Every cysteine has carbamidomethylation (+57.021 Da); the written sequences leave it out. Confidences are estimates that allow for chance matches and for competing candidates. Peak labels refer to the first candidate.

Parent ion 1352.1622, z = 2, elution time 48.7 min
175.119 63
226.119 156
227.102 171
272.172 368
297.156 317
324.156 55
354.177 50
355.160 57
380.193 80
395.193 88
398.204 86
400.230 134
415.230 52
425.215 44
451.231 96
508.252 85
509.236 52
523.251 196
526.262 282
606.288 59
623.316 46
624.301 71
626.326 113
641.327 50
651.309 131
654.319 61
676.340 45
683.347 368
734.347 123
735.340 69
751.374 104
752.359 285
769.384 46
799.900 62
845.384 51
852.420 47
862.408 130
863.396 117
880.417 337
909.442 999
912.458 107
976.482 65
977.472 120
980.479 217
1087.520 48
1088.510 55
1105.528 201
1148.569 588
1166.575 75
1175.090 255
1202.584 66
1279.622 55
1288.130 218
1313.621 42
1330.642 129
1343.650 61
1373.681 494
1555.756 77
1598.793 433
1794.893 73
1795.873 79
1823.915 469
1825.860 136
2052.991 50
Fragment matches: y1 = 175.119, y2 = 272.172, y3 = 400.230, y5 = 626.326, y6 = 683.347, y8 = 909.442, y9 = 980.479, y11 = 1148.569, y13 = 1373.681, y14 2+ = 751.374, y15 = 1598.793, y15 2+ = 799.900, y17 = 1823.915, y17 2+ = 912.458, y18 2+ = 976.482, y22 2+ = 1175.090, y24 2+ = 1288.130, b3 = 226.119, b4 = 355.160, b6 = 523.251, b7 = 651.309, b8 = 752.359, b9 = 880.417, b10 = 977.472, b11 = 1105.528, b12 = 1202.584, b13 = 1330.642, b15 = 1555.756, b18 = 1794.893, y22-NH3 2+ = 1166.575, y24-NH3 2+ = 1279.622, b8-H2O = 734.347, b9-H2O = 862.408, b9-NH3 = 863.396, b11-H2O = 1087.520, b11-NH3 = 1088.510, b13-NH3 = 1313.621, a7 = 623.316, a9 = 852.420, prec-NH3 2+ = 1343.650, int PE = 227.102, int PAQ = 297.156, int PEP = 324.156, int QPQ = 354.177, int APEP = 395.193, int PAQT = 398.204, int QPQP = 451.231, int PAQTQ = 526.262, int PEPAQT = 624.301, int PQPQPQ = 676.340
Sequence: GAPEPAQTQPQPQPQPAAPEGPEQPR
Match confidence: almost certain, 99%
Alternative assignments: none
Monoisotopic mass: 2702.3049 Da; Error: +1.8 ppm; Explained intensity: 91%; Protein match: Protein MMP24OS (MMP24OS, A0A0U1RRL7); Residues: 10-35

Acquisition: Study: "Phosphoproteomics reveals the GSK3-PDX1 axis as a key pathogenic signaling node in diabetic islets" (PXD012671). The study covers Homo sapiens and Mus musculus. Conditions of this sample: material: pancreatic islets. The peptides result from digestion with trypsin. The mass spectrometer used was Q Exactive, with HCD as the fragmentation method.